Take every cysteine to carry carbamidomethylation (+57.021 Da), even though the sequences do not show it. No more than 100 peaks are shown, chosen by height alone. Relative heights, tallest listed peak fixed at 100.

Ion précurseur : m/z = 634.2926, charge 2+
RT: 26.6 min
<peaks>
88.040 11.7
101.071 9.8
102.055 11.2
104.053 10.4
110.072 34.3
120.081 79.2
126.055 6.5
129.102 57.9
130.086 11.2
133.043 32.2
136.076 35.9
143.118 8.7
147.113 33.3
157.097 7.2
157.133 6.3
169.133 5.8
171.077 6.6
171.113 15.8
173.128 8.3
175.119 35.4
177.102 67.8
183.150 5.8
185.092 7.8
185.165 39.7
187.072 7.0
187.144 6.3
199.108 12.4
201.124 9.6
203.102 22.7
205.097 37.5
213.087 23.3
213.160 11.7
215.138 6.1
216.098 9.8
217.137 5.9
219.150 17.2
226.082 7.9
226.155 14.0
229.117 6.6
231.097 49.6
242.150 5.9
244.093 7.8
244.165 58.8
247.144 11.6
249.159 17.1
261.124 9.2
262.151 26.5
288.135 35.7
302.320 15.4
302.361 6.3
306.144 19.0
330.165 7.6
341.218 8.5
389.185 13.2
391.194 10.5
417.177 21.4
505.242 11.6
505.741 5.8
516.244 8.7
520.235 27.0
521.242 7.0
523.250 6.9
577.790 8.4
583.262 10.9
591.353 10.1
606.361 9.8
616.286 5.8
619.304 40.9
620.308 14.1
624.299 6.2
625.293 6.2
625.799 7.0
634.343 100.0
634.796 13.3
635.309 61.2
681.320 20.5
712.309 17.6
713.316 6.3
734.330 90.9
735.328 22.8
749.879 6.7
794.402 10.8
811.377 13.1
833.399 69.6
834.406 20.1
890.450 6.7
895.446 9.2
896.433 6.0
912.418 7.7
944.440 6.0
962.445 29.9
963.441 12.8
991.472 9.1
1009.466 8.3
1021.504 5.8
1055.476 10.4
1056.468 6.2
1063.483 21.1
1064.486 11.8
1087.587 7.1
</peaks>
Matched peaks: 175.119 is y1 +R | 262.151 is y2 +S | 391.194 is y3 +E | 520.235 is y4 +E | 619.304 is y5 +V | 734.330 is y6 +D | 833.399 is y7 +V | 962.445 is y8 +E | 1063.483 is y9 +T | 205.097 is b2 +GF | 306.144 is b3 +T | 288.135 is b3-H2O | 417.177 is b4-H2O | 516.244 is b5-H2O | 177.102 is a2 | 625.293 is prec-H2O²⁺ | 330.165 is int TEV | 88.040 is imm. D | 102.055 is imm. E | 120.081 is imm. F | 521.242 is y4 M+1 | 620.308 is y5 M+1 | 625.799 is prec-H2O²⁺ M+1 | 735.328 is y6 M+1 | 834.406 is y7 M+1 | 963.441 is y8 M+1 | 1064.486 is y9 M+1
Sequence: GFTEVDVEESR [almost certain]
Formula: C53H82N14O22; Calculated mass: 1266.5728 Da; Precursor error: -1.7 ppm; Share of listed intensity explained: 40%; Cleavages seen: 9 of 10; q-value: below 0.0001; Neutral mass: 1266.571 Da

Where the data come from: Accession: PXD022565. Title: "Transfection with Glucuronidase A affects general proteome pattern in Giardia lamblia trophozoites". Biological source: Giardia duodenalis assemblage B. Sample details: strain: WBC6; material: trophozoites; genotype: wild type (untransfected); medium: modified TYI-S-33. Digestion protease: trypsin. Peptides were fragmented with HCD and the spectra were recorded on Q Exactive HF.